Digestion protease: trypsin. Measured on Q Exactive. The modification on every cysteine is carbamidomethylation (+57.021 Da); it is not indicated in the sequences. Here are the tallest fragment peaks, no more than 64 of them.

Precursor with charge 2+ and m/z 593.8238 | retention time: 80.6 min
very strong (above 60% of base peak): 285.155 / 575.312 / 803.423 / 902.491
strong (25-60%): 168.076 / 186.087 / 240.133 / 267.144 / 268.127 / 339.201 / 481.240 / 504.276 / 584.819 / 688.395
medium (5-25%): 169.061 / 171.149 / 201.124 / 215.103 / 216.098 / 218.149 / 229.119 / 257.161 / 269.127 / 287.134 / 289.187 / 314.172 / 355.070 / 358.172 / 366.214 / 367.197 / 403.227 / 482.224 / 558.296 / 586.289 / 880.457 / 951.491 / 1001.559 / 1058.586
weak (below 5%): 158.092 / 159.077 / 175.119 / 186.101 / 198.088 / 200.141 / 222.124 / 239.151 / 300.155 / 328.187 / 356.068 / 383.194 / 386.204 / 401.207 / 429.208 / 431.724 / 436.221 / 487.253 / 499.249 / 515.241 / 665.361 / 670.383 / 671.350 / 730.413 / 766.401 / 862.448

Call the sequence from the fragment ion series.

The precursor, m/z 593.8238 with charge state 2+, has neutral mass 1185.633 Da.

Here is the y series, read from the C-terminus and starting from water plus a proton (19.018):
y2 218.149: +199.131 = a gap that fits A + K (order open)
y3 289.187: +71.038 = A
y4 403.227: +114.040 = N
y5 504.276: +101.049 = T
y6 575.312: +71.036 = A
y7 688.395: +113.083 = L/I
y8 803.423: +115.028 = D
y9 902.491: +99.068 = V
y10 1001.559: +99.068 = V
y11 1058.586: +57.027 = G
From: last y ion; to: whole peptide (MH+); difference: 128.05 = Q

b ladder (N-terminus first), start = proton (1.007):
b2 186.087: +185.080 = a gap that fits A + N, or G + Q (order open)
b3 285.155: +99.068 = V
b5 499.249: +214.094 = a gap that fits D + V (order open)

Result: QGVVDLATNA(199.131 Da), incomplete where a mass is shown. Read L as L or I.

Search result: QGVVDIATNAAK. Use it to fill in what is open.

199.131 = AK (calculated 199.132)
Its calculated mass is 1185.635 Da, and the precursor gives 1185.633.

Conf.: 99%
Annotation: 218.149 = y2; 289.187 = y3; 403.227 = y4; 504.276 = y5; 575.312 = y6; 688.395 = y7; 803.423 = y8; 902.491 = y9; 1001.559 = y10; 1058.586 = y11; 186.087 = b2; 285.155 = b3; 499.249 = b5; 201.124 = y2-17; 386.204 = y4-17; 487.253 = y5-17; 670.383 = y7-18; 168.076 = b2-18; 169.061 = b2-17; 267.144 = b3-18; 268.127 = b3-17; 366.214 = b4-18; 367.197 = b4-17; 481.240 = b5-18; 482.224 = b5-17; 665.361 = b7-18; 766.401 = b8-18; 880.457 = b9-18; 951.491 = b10-18; 158.092 = a2; 257.161 = a3; 584.819 = prec-18^2; 198.088 = internal-TN-18; 215.103 = internal-VD; 216.098 = internal-TN; 229.119 = internal-DI; 287.134 = internal-ATN; 300.155 = internal-DIA; 314.172 = internal-VVD; 328.187 = internal-VDI; 358.172 = internal-ATNA